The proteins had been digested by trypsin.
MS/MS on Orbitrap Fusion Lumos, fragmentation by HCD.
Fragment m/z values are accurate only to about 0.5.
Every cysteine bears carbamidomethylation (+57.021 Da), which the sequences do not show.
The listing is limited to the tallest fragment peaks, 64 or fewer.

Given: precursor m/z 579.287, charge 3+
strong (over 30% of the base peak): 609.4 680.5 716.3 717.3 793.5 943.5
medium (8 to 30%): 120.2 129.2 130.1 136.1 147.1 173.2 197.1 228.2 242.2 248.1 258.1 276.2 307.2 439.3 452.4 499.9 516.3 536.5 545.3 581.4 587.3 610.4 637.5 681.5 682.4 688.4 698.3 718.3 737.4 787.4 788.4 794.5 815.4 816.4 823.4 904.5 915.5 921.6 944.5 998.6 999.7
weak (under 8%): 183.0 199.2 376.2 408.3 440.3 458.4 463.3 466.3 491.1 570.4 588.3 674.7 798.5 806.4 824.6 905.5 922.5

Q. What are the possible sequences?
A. ERDDAEVQIAGLYEK
Conf.: secure, 98%
Lower-ranked matches: none found

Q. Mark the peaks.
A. 716.3 [b6], 680.5 [y6], 943.5 [b8], 717.3 [b6 iso1], 793.5 [y7], 609.4 [y5], 815.4 [b7], 944.5 [b8 iso1], 681.5 [y6 iso1], 136.1 [imm. Y], 129.2 [y1-H2O], 439.3 [y3], 587.3 [b5], 688.4 [a6], 904.5 [y8-NH3], 794.5 [y7 iso1], 921.6 [y8], 816.4 [b7 iso1], 610.4 [y5 iso1], 147.1 [y1], 276.2 [y2], 516.3 [b4], 536.5 [y14³⁺], 698.3 [b6-H2O], 258.1 [a2 or y2-H2O], 905.5 [y8-NH3 iso1], 570.4 [b5-NH3], 588.3 [b5 iso1], 440.3 [y3 iso1], 922.5 [y8 iso1], 408.3 [b7²⁺], 463.3 [b8-H2O²⁺]

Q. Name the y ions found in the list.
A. y1, y2, y3, y5, y6, y7, y8 and y14.